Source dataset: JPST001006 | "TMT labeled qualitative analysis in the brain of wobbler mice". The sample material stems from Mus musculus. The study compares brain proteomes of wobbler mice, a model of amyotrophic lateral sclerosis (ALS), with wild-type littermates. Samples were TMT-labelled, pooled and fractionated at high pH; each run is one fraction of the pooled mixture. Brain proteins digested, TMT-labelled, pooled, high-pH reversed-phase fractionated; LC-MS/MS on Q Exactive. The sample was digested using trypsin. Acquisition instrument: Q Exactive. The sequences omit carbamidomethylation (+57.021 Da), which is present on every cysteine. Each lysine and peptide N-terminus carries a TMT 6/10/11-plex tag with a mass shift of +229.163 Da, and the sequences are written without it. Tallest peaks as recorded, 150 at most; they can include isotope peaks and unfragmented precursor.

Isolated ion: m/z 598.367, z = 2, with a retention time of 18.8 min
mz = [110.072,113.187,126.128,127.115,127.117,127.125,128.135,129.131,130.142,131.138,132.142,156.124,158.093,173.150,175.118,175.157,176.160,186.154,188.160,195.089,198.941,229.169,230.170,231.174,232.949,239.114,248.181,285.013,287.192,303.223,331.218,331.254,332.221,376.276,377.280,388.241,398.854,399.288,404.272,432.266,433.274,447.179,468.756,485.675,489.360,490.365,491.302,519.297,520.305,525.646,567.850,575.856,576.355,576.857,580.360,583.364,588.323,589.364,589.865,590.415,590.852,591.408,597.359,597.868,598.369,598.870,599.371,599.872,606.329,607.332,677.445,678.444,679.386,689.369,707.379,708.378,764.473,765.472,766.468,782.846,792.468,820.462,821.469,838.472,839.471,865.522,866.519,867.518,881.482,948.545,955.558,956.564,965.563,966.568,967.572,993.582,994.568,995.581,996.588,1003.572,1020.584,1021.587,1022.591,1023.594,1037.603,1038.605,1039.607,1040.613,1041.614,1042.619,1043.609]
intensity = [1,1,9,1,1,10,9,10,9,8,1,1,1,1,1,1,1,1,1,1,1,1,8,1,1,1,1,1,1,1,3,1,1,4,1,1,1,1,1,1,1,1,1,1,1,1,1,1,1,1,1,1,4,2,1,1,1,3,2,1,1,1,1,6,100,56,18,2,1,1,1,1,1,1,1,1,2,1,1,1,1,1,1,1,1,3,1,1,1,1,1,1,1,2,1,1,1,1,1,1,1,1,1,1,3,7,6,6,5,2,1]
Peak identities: 126.128 [reporter], 127.125 [reporter], 128.135 [reporter], 129.131 [reporter], 130.142 [reporter], 131.138 [reporter], 132.142 [reporter iso1], 230.170 [intact tag], 231.174 [intact tag iso1], 303.223 [a1], 331.218 [b1], 332.221 [b1 iso1], 376.276 [y1], 377.280 [y1 iso1], 404.272 [a2], 432.266 [b2], 489.360 [y2], 490.365 [y2 iso1], 491.302 [a3], 519.297 [b3], 520.305 [b3 iso1], 588.323 [b4-H2O], 589.364 [prec-H2O^2], 589.865 [prec-H2O^2 iso1], 590.415 [y3], 598.369 [prec^2], 598.870 [prec^2 iso1], 599.371 [prec^2 iso2], 599.872 [prec^2 iso3], 606.329 [b4], 607.332 [b4 iso1], 677.445 [y4], 678.444 [y4 iso1], 679.386 [a5], 689.369 [b5-H2O], 707.379 [b5], 708.378 [b5 iso1], 764.473 [y5], 765.472 [y5 iso1], 792.468 [a6], 820.462 [b6], 821.469 [b6 iso1], 865.522 [y6], 866.519 [y6 iso1], 867.518 [y6 iso2]
Ranked matches:
1. TTSSTLK [near certain]
Intensity explained: 82% | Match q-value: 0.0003 | Protein match: Phosphatidylinositol 4-phosphate 5-kinase type-1 gamma (Pip5k1c, O70161) | Taxon: Mus musculus | Observed mass: 1194.719 Da